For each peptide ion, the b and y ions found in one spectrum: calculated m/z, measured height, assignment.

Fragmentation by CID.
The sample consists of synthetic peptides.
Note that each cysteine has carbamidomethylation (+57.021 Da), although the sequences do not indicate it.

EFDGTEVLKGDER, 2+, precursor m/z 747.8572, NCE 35
[304.162, 93] = y(2)
[419.188, 3] = y(3)
[473.254, 1] = y(8)++
[476.210, 24] = y(4)
[523.777, 3] = y(9)++
[552.288, 63] = y(10)++
[604.305, 20] = y(5)
[609.802, 23] = y(11)++
[660.801, 1] = b(12)++
[679.257, 3] = b(6)
[683.336, 27] = y(12)++
[717.389, 27] = y(6)
[778.325, 6] = b(7)
[816.457, 19] = y(7)
[891.409, 13] = b(8)
[945.500, 13] = y(8)
[1019.504, 3] = b(9)
[1046.548, 4] = y(9)
[1076.526, 3] = b(10)
[1103.569, 7] = y(10)
[1191.553, 100] = b(11)
[1218.596, 6] = y(11)
[1320.595, 7] = b(12)

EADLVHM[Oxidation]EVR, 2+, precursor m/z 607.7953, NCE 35
[175.119, 3] = y(1)
[201.087, 1] = b(2)
[274.187, 31] = y(2)
[316.114, 9] = b(3)
[344.166, 8] = y(5)++
[393.700, 6] = y(6)++
[403.230, 6] = y(3)
[429.198, 12] = b(4)
[450.242, 24] = y(7)++
[507.755, 26] = y(8)++
[528.266, 13] = b(5)
[543.274, 15] = y(9)++
[550.265, 28] = y(4)
[665.325, 12] = b(6)
[687.324, 100] = y(5)
[786.393, 37] = y(6)
[812.361, 4] = b(7)
[899.477, 6] = y(7)
[941.403, 29] = b(8)
[1014.504, 4] = y(8)
[1040.472, 8] = b(9)

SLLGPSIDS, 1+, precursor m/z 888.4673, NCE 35
[314.207, 1] = b(3)
[421.193, 1] = y(4)
[468.282, 8] = b(5)
[518.246, 46] = y(5)
[555.314, 7] = b(6)
[575.267, 100] = y(6)
[668.398, 43] = b(7)
[688.351, 99] = y(7)
[783.425, 44] = b(8)
[801.435, 1] = y(8)

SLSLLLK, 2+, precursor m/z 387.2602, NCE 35
[147.113, 2] = y(1)
[201.123, 31] = b(2)
[260.197, 2] = y(2)
[288.155, 2] = b(3)
[373.281, 2] = y(3)
[486.365, 3] = y(4)
[514.324, 1] = b(5)
[573.397, 100] = y(5)
[627.408, 2] = b(6)

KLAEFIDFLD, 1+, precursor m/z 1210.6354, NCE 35
[442.266, 2] = b(4)
[589.334, 5] = b(5)
[702.419, 20] = b(6)
[769.377, 1] = y(6)
[817.445, 33] = b(7)
[964.514, 44] = b(8)
[969.456, 1] = y(8)
[1077.598, 100] = b(9)
[1082.540, 1] = y(9)

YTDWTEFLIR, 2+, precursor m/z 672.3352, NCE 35
[265.118, 17] = b(2)
[288.203, 14] = y(2)
[380.145, 17] = b(3)
[401.287, 16] = y(3)
[482.766, 2] = y(7)++
[540.280, 3] = y(8)++
[548.355, 34] = y(4)
[566.225, 19] = b(4)
[590.803, 3] = y(9)++
[677.398, 27] = y(5)
[778.446, 98] = y(6)
[796.315, 9] = b(6)
[943.383, 6] = b(7)
[964.525, 41] = y(7)
[1056.467, 13] = b(8)
[1079.552, 100] = y(8)
[1169.551, 13] = b(9)
[1180.600, 9] = y(9)

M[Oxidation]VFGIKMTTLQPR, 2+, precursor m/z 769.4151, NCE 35
[247.111, 5] = b(2)
[272.172, 21] = y(2)
[394.180, 12] = b(3)
[400.230, 16] = y(3)
[412.214, 2] = b(7)++
[423.729, 2] = y(7)++
[451.201, 9] = b(4)
[462.738, 5] = b(8)++
[487.776, 12] = y(8)++
[513.314, 14] = y(4)
[544.318, 5] = y(9)++
[564.285, 21] = b(5)
[569.804, 5] = b(10)++
[572.829, 9] = y(10)++
[614.362, 23] = y(5)
[633.833, 9] = b(11)++
[646.363, 63] = y(11)++
[682.359, 9] = b(12)++
[692.380, 9] = b(6)
[695.897, 14] = y(12)++
[715.410, 67] = y(6)
[823.420, 9] = b(7)
[846.450, 95] = y(7)
[924.468, 5] = b(8)
[974.545, 100] = y(8)
[1025.516, 5] = b(9)
[1087.629, 12] = y(9)
[1138.600, 9] = b(10)
[1144.651, 28] = y(10)
[1266.658, 12] = b(11)
[1291.719, 19] = y(11)
[1363.711, 5] = b(12)
[1390.787, 2] = y(12)

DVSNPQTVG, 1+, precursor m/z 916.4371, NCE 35
[501.267, 14] = y(5)
[615.310, 3] = y(6)
[641.289, 4] = b(6)
[702.342, 2] = y(7)
[742.337, 12] = b(7)
[841.405, 100] = b(8)